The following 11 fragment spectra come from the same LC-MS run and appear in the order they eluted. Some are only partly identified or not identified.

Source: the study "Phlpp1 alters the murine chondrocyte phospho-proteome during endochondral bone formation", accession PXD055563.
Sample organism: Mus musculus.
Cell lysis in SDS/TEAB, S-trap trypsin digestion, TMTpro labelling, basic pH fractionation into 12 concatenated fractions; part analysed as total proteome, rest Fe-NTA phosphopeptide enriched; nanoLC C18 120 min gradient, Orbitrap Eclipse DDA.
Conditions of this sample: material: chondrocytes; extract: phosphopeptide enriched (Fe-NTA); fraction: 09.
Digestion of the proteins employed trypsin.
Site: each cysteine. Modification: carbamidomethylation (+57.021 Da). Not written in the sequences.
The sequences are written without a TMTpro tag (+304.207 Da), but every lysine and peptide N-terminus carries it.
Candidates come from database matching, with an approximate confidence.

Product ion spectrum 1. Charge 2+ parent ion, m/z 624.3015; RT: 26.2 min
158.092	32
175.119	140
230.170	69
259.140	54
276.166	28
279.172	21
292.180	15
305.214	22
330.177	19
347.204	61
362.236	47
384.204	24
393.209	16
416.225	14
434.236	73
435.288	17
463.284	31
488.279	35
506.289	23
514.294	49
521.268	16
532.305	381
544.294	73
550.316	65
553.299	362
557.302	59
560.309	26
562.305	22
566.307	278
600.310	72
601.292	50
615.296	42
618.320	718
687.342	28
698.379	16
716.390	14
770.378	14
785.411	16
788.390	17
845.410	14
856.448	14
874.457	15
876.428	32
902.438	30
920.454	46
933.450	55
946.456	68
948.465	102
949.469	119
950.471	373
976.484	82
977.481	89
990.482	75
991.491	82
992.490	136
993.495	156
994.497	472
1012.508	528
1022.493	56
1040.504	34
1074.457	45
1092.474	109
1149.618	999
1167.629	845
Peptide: GTS(+79.97)PSSATR, 99%
Modified residues: phosphorylation on S3 | Bond coverage: 8 of 8 | Observed mass: 1246.588 Da
Assigned peaks: 175.119 [y1]; 276.166 [y2]; 347.204 [y3]; 434.236 [y4]; 521.268 [y5]; 618.320 [y6]; 362.236 [b1]; 463.284 [b2]; 158.092 [y1-NH3]; 259.140 [y2-NH3]; 330.177 [y3-NH3]; 416.225 [y4-H2O]; 600.310 [y6-H2O]; 601.292 [y6-NH3]; 687.342 [y7-H3PO4]; 788.390 [y8-H3PO4]; 532.305 [b3-H3PO4]; 716.390 [b5-H3PO4]; 874.457 [b7-H3PO4]; 435.288 [a2]; 615.296 [precursor-H2O++]; 305.214 [tag ion]

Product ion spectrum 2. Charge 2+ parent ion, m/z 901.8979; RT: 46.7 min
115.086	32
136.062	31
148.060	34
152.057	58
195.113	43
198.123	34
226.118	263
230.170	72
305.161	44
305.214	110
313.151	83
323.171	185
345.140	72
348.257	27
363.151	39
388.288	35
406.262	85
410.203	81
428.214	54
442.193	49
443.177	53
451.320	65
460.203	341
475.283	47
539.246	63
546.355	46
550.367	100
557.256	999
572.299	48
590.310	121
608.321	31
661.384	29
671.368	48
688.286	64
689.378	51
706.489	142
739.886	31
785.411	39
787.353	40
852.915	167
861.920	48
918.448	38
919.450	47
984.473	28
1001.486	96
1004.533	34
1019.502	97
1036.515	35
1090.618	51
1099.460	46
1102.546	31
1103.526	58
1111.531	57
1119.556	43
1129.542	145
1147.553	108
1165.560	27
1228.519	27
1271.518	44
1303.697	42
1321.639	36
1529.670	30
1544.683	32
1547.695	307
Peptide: TS(+79.97)DVNDTQPPQSE via the M+1 peak, 98%
Modified residues: phosphorylation on S2 | Bond coverage: 7 of 12 | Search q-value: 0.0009 | Observed mass: 1801.781 Da (M+1 peak)
Assigned peaks: 148.060 [y1]; 363.151 [y3]; 460.203 [y4]; 557.256 [y5]; 406.262 [b1]; 688.286 [b3]; 787.353 [b4]; 345.140 [y3-H2O]; 442.193 [y4-H2O]; 443.177 [y4-NH3]; 539.246 [y5-H2O]; 475.283 [b2-H3PO4]; 590.310 [b3-H3PO4]; 689.378 [b4-H3PO4]; 918.448 [b6-H3PO4]; 1019.502 [b7-H3PO4]; 1099.460 [b7-H2O]; 1147.553 [b8-H3PO4]; 195.113 [int(PP)]; 198.123 [int(QP-CO)]; 226.118 [int(QP)]; 313.151 [int(PQS)]; 323.171 [int(QPP)]; 410.203 [int(PPQS)]; 305.214 [tag ion]; 919.450 [b6-H3PO4 isotope]

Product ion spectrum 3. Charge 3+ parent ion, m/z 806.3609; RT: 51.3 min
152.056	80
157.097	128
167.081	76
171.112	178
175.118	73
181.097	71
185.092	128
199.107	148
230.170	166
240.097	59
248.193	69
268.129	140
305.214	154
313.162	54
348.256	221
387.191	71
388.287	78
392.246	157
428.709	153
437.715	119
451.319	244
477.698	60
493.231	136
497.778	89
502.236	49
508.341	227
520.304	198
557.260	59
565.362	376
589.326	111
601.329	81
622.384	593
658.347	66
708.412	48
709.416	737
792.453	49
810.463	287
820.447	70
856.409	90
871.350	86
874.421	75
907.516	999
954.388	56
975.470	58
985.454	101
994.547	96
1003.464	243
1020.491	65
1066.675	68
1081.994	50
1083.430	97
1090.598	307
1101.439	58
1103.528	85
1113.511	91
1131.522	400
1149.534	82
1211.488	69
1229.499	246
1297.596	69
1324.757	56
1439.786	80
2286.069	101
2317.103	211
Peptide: SHS(+79.97)GN(+0.98)ISCMDFSSNGK, 35%
Observed mass: 2416.061 Da
Assigned peaks: 451.319 [y1]; 508.341 [y2]; 622.384 [y3]; 709.416 [y4]; 392.246 [b1]; 305.214 [tag ion]

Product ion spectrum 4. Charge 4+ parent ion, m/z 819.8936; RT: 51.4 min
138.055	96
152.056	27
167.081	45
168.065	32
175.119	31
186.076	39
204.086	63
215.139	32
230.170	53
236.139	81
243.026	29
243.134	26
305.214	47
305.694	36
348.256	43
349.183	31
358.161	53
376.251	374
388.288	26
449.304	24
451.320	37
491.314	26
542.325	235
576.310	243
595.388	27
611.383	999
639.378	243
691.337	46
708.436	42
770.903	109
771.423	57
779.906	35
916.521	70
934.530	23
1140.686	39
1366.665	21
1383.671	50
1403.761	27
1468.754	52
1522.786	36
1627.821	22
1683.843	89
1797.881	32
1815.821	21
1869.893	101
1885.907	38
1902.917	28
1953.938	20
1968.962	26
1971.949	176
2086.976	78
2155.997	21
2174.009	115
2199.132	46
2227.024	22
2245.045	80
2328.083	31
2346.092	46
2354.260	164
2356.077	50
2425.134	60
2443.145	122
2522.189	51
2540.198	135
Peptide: APSPPPT(+79.97)ASN(+0.98)SSNSQSEKEDGAVSSR, 80%; APSPPPT(+79.97)ASNSSN(+0.98)SQSEKEDGAVSSR, 10%
Observed mass: 3275.545 Da
Assigned peaks, assuming the first: 175.119 [y1]; 349.183 [y3]; 576.310 [y6]; 691.337 [y7]; 1468.754 [y11]; 1683.843 [y13]; 1797.881 [y14]; 1971.949 [y16]; 2086.976 [y17]; 2174.009 [y18]; 2245.045 [y19]; 376.251 [b1]; 1953.938 [y16-H2O]; 2155.997 [y18-H2O]; 2227.024 [y19-H2O]; 2328.083 [y20-H3PO4]; 2425.134 [y21-H3PO4]; 2522.189 [y22-H3PO4]; 542.325 [b3-H2O]; 639.378 [b4-H2O]; 934.530 [b7-H3PO4]; 348.256 [a1]; 305.214 [tag ion]

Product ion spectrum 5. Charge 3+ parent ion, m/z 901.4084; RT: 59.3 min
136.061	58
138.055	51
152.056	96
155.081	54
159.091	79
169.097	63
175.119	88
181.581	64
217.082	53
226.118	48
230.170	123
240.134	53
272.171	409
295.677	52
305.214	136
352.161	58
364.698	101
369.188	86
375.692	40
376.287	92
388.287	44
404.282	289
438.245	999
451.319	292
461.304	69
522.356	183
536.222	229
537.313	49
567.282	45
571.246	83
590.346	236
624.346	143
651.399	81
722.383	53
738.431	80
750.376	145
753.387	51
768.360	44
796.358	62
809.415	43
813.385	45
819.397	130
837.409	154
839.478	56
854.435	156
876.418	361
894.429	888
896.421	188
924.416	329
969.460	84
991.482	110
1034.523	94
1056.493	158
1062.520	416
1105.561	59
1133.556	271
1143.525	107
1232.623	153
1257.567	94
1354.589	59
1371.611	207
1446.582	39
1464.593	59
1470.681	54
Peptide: VGECSGPAAVNNSSDTESVPS(+79.97)PR via the M+1 peak, 99%
Modified residues: phosphorylation on S21 | Bond coverage: 13 of 22 | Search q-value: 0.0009 | Observed mass: 2701.203 Da (M+1 peak)
Assigned peaks: 175.119 [y1]; 272.171 [y2]; 536.222 [y4]; 404.282 [b1]; 461.304 [b2]; 590.346 [b3]; 750.376 [b4]; 837.409 [b5]; 894.429 [b6]; 991.482 [b7]; 1062.520 [b8]; 1133.556 [b9]; 1232.623 [b10]; 438.245 [y4-H3PO4]; 537.313 [y5-H3PO4]; 624.346 [y6-H3PO4]; 753.387 [y7-H3PO4]; 854.435 [y8-H3PO4]; 969.460 [y9-H3PO4]; 1056.493 [y10-H3PO4]; 1143.525 [y11-H3PO4]; 1257.567 [y12-H3PO4]; 1371.611 [y13-H3PO4]; 1470.681 [y14-H3PO4]; 819.397 [b5-H2O]; 876.418 [b6-H2O]; 376.287 [a1]; 722.383 [a4]; 809.415 [a5]; 1034.523 [a8]; 1105.561 [a9]; 155.081 [int(GP)]; 169.097 [int(PA)]; 217.082 [int(DT)]; 226.118 [int(GPA)]; 240.134 [int(PAA)]; 305.214 [tag ion]

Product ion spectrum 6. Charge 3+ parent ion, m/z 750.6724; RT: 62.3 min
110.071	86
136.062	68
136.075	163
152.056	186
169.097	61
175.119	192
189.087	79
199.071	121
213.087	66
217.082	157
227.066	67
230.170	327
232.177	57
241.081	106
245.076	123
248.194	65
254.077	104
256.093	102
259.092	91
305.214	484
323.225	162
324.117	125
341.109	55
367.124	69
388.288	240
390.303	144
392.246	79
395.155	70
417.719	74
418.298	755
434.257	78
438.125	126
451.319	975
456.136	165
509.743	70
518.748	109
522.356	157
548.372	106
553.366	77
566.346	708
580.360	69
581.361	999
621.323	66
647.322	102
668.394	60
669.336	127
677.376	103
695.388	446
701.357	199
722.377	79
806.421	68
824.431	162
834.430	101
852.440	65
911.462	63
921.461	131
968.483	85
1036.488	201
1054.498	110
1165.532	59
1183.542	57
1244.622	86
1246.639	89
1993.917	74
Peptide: IYSS(+79.97)DSDEGSEEDK via the M+1 peak, 75%; IYSSDS(+79.97)DEGSEEDK via the M+1 peak, 20%
Observed mass: 2248.995 Da (M+1 peak)
Assigned peaks, assuming the first: 451.319 [y1]; 566.346 [y2]; 695.388 [y3]; 824.431 [y4]; 911.462 [y5]; 968.483 [y6]; 418.298 [b1]; 581.361 [b2]; 668.394 [b3]; 677.376 [y3-H2O]; 806.421 [y4-H2O]; 852.440 [b5-H3PO4]; 1054.498 [b7-H3PO4]; 1183.542 [b8-H3PO4]; 390.303 [a1]; 553.366 [a2]; 189.087 [int(SE-CO)]; 199.071 [int(SE-H2O)]; 217.082 [int(SE)]; 227.066 [int(DE-H2O)]; 241.081 [int(EE-H2O)]; 245.076 [int(DE)]; 259.092 [int(EE)]; 136.075 [imm Y]; 305.214 [tag ion]

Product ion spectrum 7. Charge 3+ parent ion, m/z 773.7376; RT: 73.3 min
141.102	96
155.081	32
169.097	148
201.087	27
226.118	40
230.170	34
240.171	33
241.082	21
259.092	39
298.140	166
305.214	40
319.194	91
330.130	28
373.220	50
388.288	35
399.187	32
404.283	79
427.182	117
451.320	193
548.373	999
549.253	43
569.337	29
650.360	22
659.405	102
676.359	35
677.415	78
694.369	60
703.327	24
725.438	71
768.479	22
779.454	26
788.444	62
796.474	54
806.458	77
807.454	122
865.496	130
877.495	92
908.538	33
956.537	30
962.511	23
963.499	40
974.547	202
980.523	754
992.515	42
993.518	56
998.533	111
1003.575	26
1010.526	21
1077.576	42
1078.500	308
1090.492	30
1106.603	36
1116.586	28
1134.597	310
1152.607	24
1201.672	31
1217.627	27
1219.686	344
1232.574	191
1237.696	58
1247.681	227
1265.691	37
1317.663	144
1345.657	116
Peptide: SNSTLPVPQPSSAPPT(+79.97)PTR via the M+1 peak, 60%; SNSTLPVPQPSS(+79.97)APPTPTR via the M+1 peak, 10%; SPISLCETPSHEEPK, 10%; SNSTLPVPQPS(+79.97)SAPPTPTR via the M+1 peak, 5%
Observed mass: 2318.191 Da (M+1 peak)
Assigned peaks, assuming the first: 373.220 [y3]; 1090.492 [y10]; 694.369 [b4]; 807.454 [b5]; 1003.575 [b7]; 650.360 [y6-H3PO4]; 992.515 [y10-H3PO4]; 1217.627 [y12-H3PO4]; 676.359 [b4-H2O]; 779.454 [a5]; 305.214 [tag ion]; 993.518 [y10-H3PO4 isotope]

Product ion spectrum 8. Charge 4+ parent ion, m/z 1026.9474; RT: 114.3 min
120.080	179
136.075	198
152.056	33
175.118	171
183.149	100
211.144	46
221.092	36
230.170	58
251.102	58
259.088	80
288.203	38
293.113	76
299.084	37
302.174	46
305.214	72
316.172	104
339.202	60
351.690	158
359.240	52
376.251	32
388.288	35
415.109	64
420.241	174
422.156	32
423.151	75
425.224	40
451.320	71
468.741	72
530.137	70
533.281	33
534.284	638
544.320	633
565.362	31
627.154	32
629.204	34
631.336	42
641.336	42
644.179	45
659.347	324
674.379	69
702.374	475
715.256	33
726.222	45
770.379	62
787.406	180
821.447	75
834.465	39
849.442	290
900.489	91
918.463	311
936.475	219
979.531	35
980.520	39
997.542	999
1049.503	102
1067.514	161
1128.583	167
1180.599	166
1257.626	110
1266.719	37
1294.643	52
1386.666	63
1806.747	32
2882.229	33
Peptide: DNPAFSMLNDS(+79.97)DDDVIYGSDYEEMPLQN(+0.98)GQAIR, 90%
Modified residues: phosphorylation on S11 and deamidation on N28 | Bond coverage: 20 of 32 | Observed mass: 4103.760 Da
Assigned peaks: 175.118 [y1]; 288.203 [y2]; 359.240 [y3]; 544.320 [y5]; 659.347 [y6]; 787.406 [y7]; 900.489 [y8]; 997.542 [y9]; 1128.583 [y10]; 1257.626 [y11]; 1386.666 [y12]; 420.241 [b1]; 534.284 [b2]; 631.336 [b3]; 702.374 [b4]; 849.442 [b5]; 936.475 [b6]; 1067.514 [b7]; 1180.599 [b8]; 1294.643 [b9]; 770.379 [y7-NH3]; 980.520 [y9-NH3]; 918.463 [b6-H2O]; 1049.503 [b7-H2O]; 674.379 [a4]; 821.447 [a5]; 183.149 [int(PL-CO)]; 211.144 [int(PL)]; 221.092 [int(YG)]; 293.113 [int(YE)]; 339.202 [int(PLQ)]; 422.156 [int(YEE)]; 423.151 [int(YGSD)]; 120.080 [imm F]; 136.075 [imm Y]; 305.214 [tag ion]

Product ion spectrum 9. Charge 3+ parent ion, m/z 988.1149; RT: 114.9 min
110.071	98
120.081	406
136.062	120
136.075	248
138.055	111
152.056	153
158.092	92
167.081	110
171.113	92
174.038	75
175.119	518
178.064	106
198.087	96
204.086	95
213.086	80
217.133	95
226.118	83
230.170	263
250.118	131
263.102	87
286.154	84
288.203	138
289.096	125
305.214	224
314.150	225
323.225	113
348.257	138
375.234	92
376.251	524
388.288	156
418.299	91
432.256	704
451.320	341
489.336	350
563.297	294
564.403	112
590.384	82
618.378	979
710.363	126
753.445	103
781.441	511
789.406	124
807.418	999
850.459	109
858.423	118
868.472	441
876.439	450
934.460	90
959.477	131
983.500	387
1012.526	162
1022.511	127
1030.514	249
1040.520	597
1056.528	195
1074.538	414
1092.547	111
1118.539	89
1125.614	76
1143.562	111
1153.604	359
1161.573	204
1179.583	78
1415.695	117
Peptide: ALEYS(+79.97)N(+0.98)GIFDCQSPTSPFMGSLR, 70%; ALEYSNGIFDCQSPTS(+79.97)PFMGSLR via the M+1 peak, 15%
Observed mass: 2961.323 Da
Assigned peaks, assuming the first: 175.119 [y1]; 288.203 [y2]; 375.234 [y3]; 432.256 [y4]; 563.297 [y5]; 710.363 [y6]; 807.418 [y7]; 1092.547 [y10]; 1179.583 [y11]; 376.251 [b1]; 489.336 [b2]; 618.378 [b3]; 781.441 [b4]; 158.092 [y1-NH3]; 789.406 [y7-H2O]; 876.439 [y8-H2O]; 1074.538 [y10-H2O]; 1161.573 [y11-H2O]; 850.459 [b5-H3PO4]; 1022.511 [b7-H3PO4]; 348.257 [a1]; 590.384 [a3]; 753.445 [a4]; 171.113 [int(GI)]; 263.102 [int(FD)]; 289.096 [int(CQ)]; 120.081 [imm F]; 136.075 [imm Y]; 305.214 [tag ion]

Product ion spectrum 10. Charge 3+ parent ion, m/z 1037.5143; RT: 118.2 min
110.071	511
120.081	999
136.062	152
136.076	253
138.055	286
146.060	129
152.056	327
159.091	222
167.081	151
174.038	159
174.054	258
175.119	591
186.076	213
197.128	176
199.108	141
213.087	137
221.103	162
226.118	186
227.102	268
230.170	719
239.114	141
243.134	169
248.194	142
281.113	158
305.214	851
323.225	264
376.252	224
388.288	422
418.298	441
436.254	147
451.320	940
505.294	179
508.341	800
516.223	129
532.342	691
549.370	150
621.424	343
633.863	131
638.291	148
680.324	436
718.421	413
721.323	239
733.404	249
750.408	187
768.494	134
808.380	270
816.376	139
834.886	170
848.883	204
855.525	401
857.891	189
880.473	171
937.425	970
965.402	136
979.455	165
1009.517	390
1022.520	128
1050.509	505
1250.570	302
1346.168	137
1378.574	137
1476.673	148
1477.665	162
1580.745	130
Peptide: MEDQELMS(+79.97)PEHTLETVSFLGK via the M+1 peak, 85%; MEDQELMSPEHT(+79.97)LETVSFLGK via the M+1 peak, 10%
Modified residues: phosphorylation on S8 | Bond coverage: 10 of 20 | Observed mass: 3109.521 Da (M+1 peak)
Assigned peaks, assuming the first: 451.320 [y1]; 508.341 [y2]; 621.424 [y3]; 768.494 [y4]; 855.525 [y5]; 436.254 [b1]; 680.324 [b3]; 808.380 [b4]; 937.425 [b5]; 1050.509 [b6]; 1250.570 [b8-H3PO4]; 1476.673 [b10-H3PO4]; 857.891 [b12-H3PO4++]; 1022.520 [a6]; 110.071 [imm H]; 120.081 [imm F]; 305.214 [tag ion]; 1477.665 [b10-H3PO4 isotope]

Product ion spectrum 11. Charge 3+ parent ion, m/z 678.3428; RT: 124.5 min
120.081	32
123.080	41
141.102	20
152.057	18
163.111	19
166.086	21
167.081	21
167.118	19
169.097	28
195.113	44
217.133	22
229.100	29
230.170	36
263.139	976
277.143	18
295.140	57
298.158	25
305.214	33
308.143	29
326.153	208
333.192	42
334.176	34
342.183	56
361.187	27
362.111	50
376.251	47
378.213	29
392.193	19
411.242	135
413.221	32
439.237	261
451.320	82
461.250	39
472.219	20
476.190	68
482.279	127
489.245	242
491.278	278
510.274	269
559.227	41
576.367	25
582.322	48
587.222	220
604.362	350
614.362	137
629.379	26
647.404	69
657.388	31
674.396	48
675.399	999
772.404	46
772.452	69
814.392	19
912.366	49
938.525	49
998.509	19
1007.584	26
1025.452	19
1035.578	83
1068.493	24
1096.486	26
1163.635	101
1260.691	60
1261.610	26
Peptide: ADLAPPS(+79.97)PQPPMLAPF, 99%
Modified residues: phosphorylation on S7 | Bond coverage: 9 of 15 | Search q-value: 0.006 | Observed mass: 2032.007 Da
Assigned peaks: 166.086 [y1]; 263.139 [y2]; 334.176 [y3]; 772.404 [y7]; 376.251 [b1]; 491.278 [b2]; 604.362 [b3]; 675.399 [b4]; 772.452 [b5]; 1261.610 [b9]; 657.388 [b4-H2O]; 938.525 [b7-H3PO4]; 1035.578 [b8-H3PO4]; 1163.635 [b9-H3PO4]; 1260.691 [b10-H3PO4]; 576.367 [a3]; 647.404 [a4]; 141.102 [int(AP-CO)]; 167.118 [int(PP-CO)]; 169.097 [int(AP)]; 195.113 [int(PP)]; 229.100 [int(PM)]; 326.153 [int(PPM)]; 342.183 [int(PML)]; 362.111 [int(PPS(+79.97))]; 413.221 [int(PMLA)]; 439.237 [int(PPML)]; 510.274 [int(PPMLA)]; 587.222 [int(PPS(+79.97)PQ)]; 120.081 [imm F]; 305.214 [tag ion]